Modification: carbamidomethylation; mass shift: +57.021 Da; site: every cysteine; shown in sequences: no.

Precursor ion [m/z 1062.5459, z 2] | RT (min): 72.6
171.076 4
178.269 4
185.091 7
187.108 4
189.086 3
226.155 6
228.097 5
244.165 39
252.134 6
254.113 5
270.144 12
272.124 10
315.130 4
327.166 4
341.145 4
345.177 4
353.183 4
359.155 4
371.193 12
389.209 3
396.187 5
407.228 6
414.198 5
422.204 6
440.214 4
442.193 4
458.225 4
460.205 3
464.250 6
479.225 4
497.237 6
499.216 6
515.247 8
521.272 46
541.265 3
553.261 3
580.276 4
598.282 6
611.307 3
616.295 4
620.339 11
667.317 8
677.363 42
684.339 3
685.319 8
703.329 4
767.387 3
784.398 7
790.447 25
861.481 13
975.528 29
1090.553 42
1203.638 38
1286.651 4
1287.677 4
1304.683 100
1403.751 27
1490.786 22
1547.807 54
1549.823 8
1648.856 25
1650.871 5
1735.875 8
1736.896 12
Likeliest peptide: VSTTSTGSVTLDNALGVGGYPK
How sure: secure, 99%
Modifications: none
Mass error: +1.2 ppm
Share of listed intensity explained: 76%
Backbone bonds with an ion: 18 of 21
Stretches of unproven order: V1-S2, P21-K22
Fragment annotation:
171.076 4 int ST-H2O
178.269 4 ?
185.091 7 ?
187.108 4 b2
189.086 3 int ST
226.155 6 y2-H2O
228.097 5 ?
244.165 39 y2
252.134 6 ?
254.113 5 ?
270.144 12 b3-H2O
272.124 10 ?
315.130 4 ?
327.166 4 ?
341.145 4 ?
345.177 4 int TGSV
353.183 4 ?
359.155 4 ?
371.193 12 b4-H2O
389.209 3 ?
396.187 5 ?
407.228 6 y3
414.198 5 int LDNA
422.204 6 ?
440.214 4 ?
442.193 4 ?
458.225 4 b5-H2O
460.205 3 ?
464.250 6 y4
479.225 4 ?
497.237 6 ?
499.216 6 ?
515.247 8 ?
521.272 46 y5
541.265 3 ?
553.261 3 ?
580.276 4 ?
598.282 6 ?
611.307 3 ?
616.295 4 b7-H2O
620.339 11 y6
667.317 8 ?
677.363 42 y7
684.339 3 ?
685.319 8 ?
703.329 4 b8-H2O
767.387 3 ?
784.398 7 ?
790.447 25 y8
861.481 13 y9
975.528 29 y10
1090.553 42 y11
1203.638 38 y12
1286.651 4 ?
1287.677 4 ?
1304.683 100 y13
1403.751 27 y14
1490.786 22 y15
1547.807 54 y16
1549.823 8 ?
1648.856 25 y17
1650.871 5 ?
1735.875 8 y18
1736.896 12 ?

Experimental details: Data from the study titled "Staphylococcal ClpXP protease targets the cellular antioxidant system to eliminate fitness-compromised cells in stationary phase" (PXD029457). The sample was taken from Staphylococcus aureus. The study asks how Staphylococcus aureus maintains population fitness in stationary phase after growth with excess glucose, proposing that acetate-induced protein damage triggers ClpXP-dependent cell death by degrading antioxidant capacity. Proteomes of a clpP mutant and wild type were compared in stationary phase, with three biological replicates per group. Proteins were digested with trypsin. Instrument used: Orbitrap Fusion Lumos.